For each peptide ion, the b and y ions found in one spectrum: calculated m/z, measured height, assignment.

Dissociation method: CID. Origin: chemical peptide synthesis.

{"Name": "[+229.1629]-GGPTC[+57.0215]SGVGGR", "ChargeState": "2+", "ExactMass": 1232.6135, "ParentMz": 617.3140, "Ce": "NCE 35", "ions": [[175.12, 6, "y1"], [223.13, 2, "y5²⁺"], [232.14, 5, "y2"], [287.19, 32, "b1"], [289.16, 11, "y3"], [344.21, 25, "b2"], [388.23, 11, "y4"], [397.18, 4, "y8²⁺"], [441.27, 7, "b3"], [445.25, 46, "y5"], [474.22, 13, "y10²⁺"], [532.28, 49, "y6"], [542.31, 45, "b4"], [692.31, 23, "y7"], [702.34, 35, "b5"], [789.38, 39, "b6"], [793.36, 15, "y8"], [846.40, 71, "b7"], [890.41, 49, "y9"], [945.47, 100, "b8"], [947.44, 42, "y10"], [1002.49, 27, "b9"], [1059.51, 77, "b10"]]}

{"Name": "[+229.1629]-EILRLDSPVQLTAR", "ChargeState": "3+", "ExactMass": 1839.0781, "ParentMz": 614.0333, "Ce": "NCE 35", "ions": [[359.21, 3, "b1"], [371.24, 6, "b4²⁺"], [392.74, 1, "y7²⁺"], [427.79, 3, "b5²⁺"], [436.25, 8, "y8²⁺"], [460.29, 3, "y4"], [472.30, 4, "b2"], [485.30, 100, "b6²⁺"], [528.82, 11, "b7²⁺"], [550.31, 3, "y10²⁺"], [577.34, 3, "b8²⁺"], [585.38, 6, "b3"], [588.35, 6, "y5"], [626.88, 4, "b9²⁺"], [628.36, 1, "y11²⁺"], [684.90, 1, "y12²⁺"], [687.41, 2, "y6"], [690.91, 17, "b10²⁺"], [741.48, 6, "b4"], [747.45, 8, "b11²⁺"], [784.47, 14, "y7"], [797.97, 8, "b12²⁺"], [833.49, 8, "b13²⁺"], [854.57, 3, "b5"], [871.50, 42, "y8"], [969.59, 2, "b6"], [986.53, 2, "y9"], [1099.61, 2, "y10"]]}

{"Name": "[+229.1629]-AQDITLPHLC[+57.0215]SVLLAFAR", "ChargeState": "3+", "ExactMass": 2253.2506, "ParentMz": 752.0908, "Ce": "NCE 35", "ions": [[246.16, 1, "y2"], [301.21, 2, "b1"], [393.22, 8, "y3"], [429.27, 6, "b2"], [464.26, 15, "y4"], [518.78, 4, "y9²⁺"], [544.29, 53, "b3"], [553.31, 80, "b8²⁺"], [575.33, 4, "y10²⁺"], [577.35, 22, "y5"], [609.86, 21, "b9²⁺"], [643.86, 14, "y11²⁺"], [657.38, 18, "b4"], [689.87, 16, "b10²⁺"], [690.43, 45, "y6"], [692.38, 79, "y12²⁺"], [733.39, 48, "b11²⁺"], [758.42, 28, "b5"], [782.92, 10, "b12²⁺"], [789.50, 14, "y7"], [799.45, 6, "y14²⁺"], [839.46, 32, "b13²⁺"], [855.99, 37, "y15²⁺"], [871.51, 100, "b6"], [876.53, 34, "y8"], [896.01, 21, "b14²⁺"], [913.50, 5, "y16²⁺"], [931.52, 16, "b15²⁺"], [968.56, 5, "b7"], [977.53, 2, "y17²⁺"], [1005.06, 5, "b16²⁺"], [1036.56, 73, "y9"], [1040.58, 7, "b17²⁺"], [1105.62, 7, "b8"], [1149.64, 43, "y10"], [1218.70, 1, "b9"], [1286.70, 8, "y11"], [1383.76, 18, "y12"]]}

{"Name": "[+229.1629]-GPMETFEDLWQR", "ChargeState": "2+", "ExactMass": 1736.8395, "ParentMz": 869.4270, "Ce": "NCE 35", "ions": [[287.19, 4, "b1"], [303.18, 1, "y2"], [489.26, 4, "y3"], [515.28, 6, "b3"], [602.34, 85, "y4"], [644.33, 18, "b4"], [717.37, 18, "y5"], [726.33, 1, "y11²⁺"], [745.38, 11, "b5"], [846.41, 8, "y6"], [892.44, 6, "b6"], [993.48, 10, "y7"], [1021.49, 16, "b7"], [1094.53, 19, "y8"], [1136.51, 100, "b8"], [1223.57, 5, "y9"], [1249.60, 20, "b9"], [1354.61, 2, "y10"], [1435.68, 6, "b10"], [1451.66, 12, "y11"], [1563.74, 7, "b11"]]}

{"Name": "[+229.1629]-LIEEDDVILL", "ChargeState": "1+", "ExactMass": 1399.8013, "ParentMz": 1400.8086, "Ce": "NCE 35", "ions": [[456.34, 5, "b2"], [457.34, 2, "y4"], [585.38, 7, "b3"], [687.39, 2, "y6"], [714.42, 7, "b4"], [829.45, 24, "b5"], [944.48, 55, "b6"], [945.48, 100, "y8"], [1043.55, 47, "b7"], [1058.56, 9, "y9"], [1156.63, 64, "b8"], [1269.71, 25, "b9"]]}

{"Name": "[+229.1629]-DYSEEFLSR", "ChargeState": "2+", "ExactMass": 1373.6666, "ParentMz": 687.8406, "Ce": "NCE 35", "ions": [[262.15, 2, "y2"], [345.20, 32, "b1"], [375.24, 3, "y3"], [508.26, 13, "b2"], [522.30, 67, "y4"], [595.29, 16, "b3"], [651.35, 50, "y5"], [724.34, 52, "b4"], [780.39, 8, "y6"], [853.38, 100, "b5"], [867.42, 22, "y7"], [1000.45, 55, "b6"], [1030.48, 55, "y8"], [1113.53, 33, "b7"], [1200.56, 20, "b8"]]}

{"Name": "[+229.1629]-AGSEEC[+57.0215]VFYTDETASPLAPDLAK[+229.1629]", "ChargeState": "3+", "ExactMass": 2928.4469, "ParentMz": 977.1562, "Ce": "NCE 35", "ions": [[376.28, 18, "y1"], [386.74, 1, "y5²⁺"], [422.26, 2, "y6²⁺"], [445.26, 3, "b3"], [447.31, 5, "y2"], [527.33, 19, "y8²⁺"], [560.40, 4, "y3"], [570.84, 6, "y9²⁺"], [574.30, 2, "b4"], [606.36, 1, "y10²⁺"], [656.89, 1, "y11²⁺"], [675.42, 2, "y4"], [703.35, 2, "b5"], [772.48, 100, "y5"], [778.92, 1, "y13²⁺"], [829.45, 1, "y14²⁺"], [843.51, 15, "y6"], [863.38, 2, "b6"], [956.60, 6, "y7"], [962.45, 10, "b7"], [1053.65, 63, "y8"], [1109.51, 14, "b8"], [1140.68, 26, "y9"], [1211.72, 4, "y10"], [1243.10, 3, "y20²⁺"], [1272.58, 13, "b9"], [1312.77, 1, "y11"], [1373.62, 5, "b10"], [1488.65, 2, "b11"], [1617.69, 3, "b12"], [1718.74, 2, "b13"], [1789.78, 5, "b14"], [1876.81, 11, "b15"]]}